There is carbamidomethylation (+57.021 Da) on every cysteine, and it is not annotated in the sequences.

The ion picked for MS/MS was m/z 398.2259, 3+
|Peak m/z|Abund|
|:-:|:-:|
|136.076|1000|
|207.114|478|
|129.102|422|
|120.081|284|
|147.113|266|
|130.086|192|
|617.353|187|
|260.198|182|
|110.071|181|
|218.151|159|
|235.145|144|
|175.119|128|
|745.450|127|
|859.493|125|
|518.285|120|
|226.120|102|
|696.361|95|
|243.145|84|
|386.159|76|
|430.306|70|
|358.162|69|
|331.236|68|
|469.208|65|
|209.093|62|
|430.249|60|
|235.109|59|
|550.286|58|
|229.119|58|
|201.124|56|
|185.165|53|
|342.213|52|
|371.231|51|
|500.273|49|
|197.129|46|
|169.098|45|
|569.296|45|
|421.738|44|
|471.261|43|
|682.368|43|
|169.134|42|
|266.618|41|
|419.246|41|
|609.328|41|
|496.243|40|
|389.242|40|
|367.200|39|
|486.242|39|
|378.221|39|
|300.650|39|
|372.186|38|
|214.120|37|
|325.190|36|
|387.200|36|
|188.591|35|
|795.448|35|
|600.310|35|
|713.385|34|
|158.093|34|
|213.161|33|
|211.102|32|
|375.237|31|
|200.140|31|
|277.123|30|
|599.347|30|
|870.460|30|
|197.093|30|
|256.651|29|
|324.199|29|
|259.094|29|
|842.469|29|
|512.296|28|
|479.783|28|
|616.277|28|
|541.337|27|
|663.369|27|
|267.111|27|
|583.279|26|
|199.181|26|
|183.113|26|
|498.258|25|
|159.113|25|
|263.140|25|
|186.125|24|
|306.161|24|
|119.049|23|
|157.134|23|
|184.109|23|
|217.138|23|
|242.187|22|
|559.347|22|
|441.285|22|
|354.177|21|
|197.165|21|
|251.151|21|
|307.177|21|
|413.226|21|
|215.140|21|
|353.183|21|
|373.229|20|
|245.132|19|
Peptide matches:
1) AYVNKVEELK (very strong)
Mods: none
Elemental formula: C54H89N13O17
Calculated mass: 1191.6499 Da
Precursor error: +5.0 ppm
Bonds covered: 8 of 9
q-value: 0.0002
Assignments: 129.102 (y1-H2O) | 130.086 (y1-NH3) | 136.076 (immonium Y) | 147.113 (y1) | 186.125 (internal VN-CO) | 201.124 (internal VE-CO) | 207.114 (a2) | 214.120 (internal VN) | 229.119 (internal VE) | 235.109 (b2) | 235.145 (internal YV-CO) | 242.187 (y2-H2O) | 243.145 (internal NK) | 259.094 (internal EE) | 260.198 (y2) | 263.140 (internal YV) | 342.213 (internal VNK) | 358.162 (internal VEE) | 371.231 (y3-H2O) | 373.229 (y6²⁺) | 389.242 (y3) | 421.738 (y7-NH3²⁺) | 430.249 (y7²⁺) | 441.285 (internal VNKV) | 471.261 (internal NKVE) | 479.783 (y8²⁺) | 500.273 (y4-H2O) | 518.285 (y4) | 599.347 (y5-H2O) | 617.353 (y5) | 745.450 (y6) | 842.469 (y7-NH3) | 859.493 (y7)

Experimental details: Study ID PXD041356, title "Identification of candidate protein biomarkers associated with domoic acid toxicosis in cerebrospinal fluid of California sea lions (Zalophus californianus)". Taxonomy: Zalophus californianus. Proteins were cut into peptides with trypsin. The spectra were recorded on Orbitrap Fusion Lumos.